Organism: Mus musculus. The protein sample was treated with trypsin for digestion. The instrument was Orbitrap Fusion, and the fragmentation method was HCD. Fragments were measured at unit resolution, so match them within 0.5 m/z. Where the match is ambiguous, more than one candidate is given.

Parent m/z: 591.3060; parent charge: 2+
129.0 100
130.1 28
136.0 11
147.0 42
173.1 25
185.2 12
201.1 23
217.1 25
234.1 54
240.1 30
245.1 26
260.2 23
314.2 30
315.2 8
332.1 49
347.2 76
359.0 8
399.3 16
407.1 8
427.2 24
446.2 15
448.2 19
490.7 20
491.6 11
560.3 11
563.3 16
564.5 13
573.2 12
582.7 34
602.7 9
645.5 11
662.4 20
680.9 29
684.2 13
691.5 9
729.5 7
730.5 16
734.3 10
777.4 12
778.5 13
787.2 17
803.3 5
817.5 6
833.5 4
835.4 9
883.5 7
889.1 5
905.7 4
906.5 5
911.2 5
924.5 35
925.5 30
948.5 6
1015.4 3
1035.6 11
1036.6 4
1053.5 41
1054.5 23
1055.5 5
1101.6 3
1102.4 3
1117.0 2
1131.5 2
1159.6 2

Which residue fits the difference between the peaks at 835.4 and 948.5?
Peak-to-peak difference 113.1; matches leucine or isoleucine (L/I), residue mass 113.1.

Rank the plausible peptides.
KEFDVDTLSK, 99%

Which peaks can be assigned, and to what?
y1-H2O 129.0
y3 347.2
y2 234.1
y6^2 332.1
y1 147.0
y9 1053.5
y8 924.5
parent-H2O^2 582.7
b2-H2O 240.1
y2-NH3 217.1
y9+i 1054.5
y6 662.4
y4 448.2
y5 563.3
y7 777.4
b9 1035.6
b6 734.3
b7 835.4
b8 948.5
b7-H2O 817.5
y8-H2O 906.5
b9+i 1036.6